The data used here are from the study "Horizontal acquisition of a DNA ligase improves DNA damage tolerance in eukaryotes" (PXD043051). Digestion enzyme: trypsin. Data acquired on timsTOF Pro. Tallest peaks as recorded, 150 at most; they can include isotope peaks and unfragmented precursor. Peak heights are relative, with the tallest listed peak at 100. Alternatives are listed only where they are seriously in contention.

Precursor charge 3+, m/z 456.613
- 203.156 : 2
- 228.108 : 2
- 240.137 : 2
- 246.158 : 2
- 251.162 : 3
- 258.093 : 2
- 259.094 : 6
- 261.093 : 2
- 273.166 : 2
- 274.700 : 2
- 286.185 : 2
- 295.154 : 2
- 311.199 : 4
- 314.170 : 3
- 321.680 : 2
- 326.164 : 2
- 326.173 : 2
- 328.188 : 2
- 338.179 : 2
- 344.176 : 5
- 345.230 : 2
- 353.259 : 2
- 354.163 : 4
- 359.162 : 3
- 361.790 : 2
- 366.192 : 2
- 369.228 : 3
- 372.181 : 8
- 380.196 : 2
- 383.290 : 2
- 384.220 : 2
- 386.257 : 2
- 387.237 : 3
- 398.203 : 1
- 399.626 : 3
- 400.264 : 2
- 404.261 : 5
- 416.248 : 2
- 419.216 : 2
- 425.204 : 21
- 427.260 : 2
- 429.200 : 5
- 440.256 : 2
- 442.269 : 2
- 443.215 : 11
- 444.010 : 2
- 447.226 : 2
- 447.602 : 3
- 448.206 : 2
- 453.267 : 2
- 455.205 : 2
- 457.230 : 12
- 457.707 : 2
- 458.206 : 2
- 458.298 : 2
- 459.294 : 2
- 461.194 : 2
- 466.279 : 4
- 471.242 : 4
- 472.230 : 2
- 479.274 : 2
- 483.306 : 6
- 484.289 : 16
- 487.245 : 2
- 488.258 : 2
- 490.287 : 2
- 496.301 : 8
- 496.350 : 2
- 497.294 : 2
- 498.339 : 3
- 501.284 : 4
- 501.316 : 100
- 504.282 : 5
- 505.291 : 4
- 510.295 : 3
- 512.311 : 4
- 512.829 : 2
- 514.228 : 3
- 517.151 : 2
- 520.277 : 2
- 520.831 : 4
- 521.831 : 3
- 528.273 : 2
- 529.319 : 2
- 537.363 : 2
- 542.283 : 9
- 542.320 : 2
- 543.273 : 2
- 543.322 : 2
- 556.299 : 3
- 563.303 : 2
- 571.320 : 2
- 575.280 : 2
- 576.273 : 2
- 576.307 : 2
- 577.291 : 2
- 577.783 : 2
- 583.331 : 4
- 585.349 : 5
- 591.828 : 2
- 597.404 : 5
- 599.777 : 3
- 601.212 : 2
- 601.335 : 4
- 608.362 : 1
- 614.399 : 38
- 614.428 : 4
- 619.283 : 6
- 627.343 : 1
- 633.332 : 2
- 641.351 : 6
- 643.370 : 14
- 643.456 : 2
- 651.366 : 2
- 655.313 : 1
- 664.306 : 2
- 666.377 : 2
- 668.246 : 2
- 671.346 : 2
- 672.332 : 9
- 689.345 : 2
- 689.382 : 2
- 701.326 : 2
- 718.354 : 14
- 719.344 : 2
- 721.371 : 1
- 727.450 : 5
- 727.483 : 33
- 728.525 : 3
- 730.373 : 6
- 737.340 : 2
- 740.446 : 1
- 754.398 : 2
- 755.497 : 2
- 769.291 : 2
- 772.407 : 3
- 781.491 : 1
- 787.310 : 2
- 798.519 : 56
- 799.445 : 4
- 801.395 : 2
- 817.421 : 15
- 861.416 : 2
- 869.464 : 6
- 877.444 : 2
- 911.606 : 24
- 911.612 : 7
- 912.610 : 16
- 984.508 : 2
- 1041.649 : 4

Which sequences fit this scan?
VVEEIAIIPTKR [near certain, 99%]

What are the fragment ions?
y4^2 at 251.162, EE internal at 259.094, y2-NH3 at 286.185, EIA internal at 314.170, b3 at 328.188, y3-NH3 at 387.237, y3 at 404.261, EEIA internal at 443.215, VEEI internal at 471.242, y4-H2O at 483.306, y4-NH3 at 484.289, y4 at 501.316, y9-NH3^2 at 512.311, y9^2 at 520.831, y10^2 at 585.349, y5 at 614.399, b6 at 641.351, y6 at 727.483, y7-NH3 at 781.491, y7 at 798.519, y8 at 911.606, y8+i at 912.610

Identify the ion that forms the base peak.
m/z 501.316 represents y4, namely the last 4 residues (PTKR), charge 1+.